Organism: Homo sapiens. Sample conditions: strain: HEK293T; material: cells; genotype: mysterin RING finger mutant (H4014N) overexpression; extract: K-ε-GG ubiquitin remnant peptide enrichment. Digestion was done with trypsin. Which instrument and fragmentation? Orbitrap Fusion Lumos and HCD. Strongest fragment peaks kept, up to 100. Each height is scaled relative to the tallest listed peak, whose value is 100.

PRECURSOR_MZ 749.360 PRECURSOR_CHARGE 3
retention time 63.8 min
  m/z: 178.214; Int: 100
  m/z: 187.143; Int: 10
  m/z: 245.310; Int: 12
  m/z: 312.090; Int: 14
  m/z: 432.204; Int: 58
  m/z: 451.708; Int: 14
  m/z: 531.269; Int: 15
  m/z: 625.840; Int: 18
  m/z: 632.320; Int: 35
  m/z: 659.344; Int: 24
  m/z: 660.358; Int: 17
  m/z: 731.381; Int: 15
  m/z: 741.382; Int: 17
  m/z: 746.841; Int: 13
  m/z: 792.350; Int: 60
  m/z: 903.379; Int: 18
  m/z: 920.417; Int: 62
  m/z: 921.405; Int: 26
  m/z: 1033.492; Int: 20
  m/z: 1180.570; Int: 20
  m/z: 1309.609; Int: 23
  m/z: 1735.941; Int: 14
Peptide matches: {"QHAQK(gg)MVEFLQC(cam)TVPC(cam)R": "confident"}
Intensity explained: 54%; Bond coverage: 8 of 16; Protein match: 60S ribosomal export protein NMD3 (NMD3, Q96D46); Neutral mass: 2245.058 Da; Order not fixed by the main ion series: Q1-V7, P15-R17
Peak labels: 920.42: y7 | 792.35: y6 | 432.20: y3 | 632.32: y5 | 1309.61: y10 | 1180.57: y9 | 1033.49: y8 | 903.38: y7-17 | 531.27: y4 | 451.71: y7-18^2+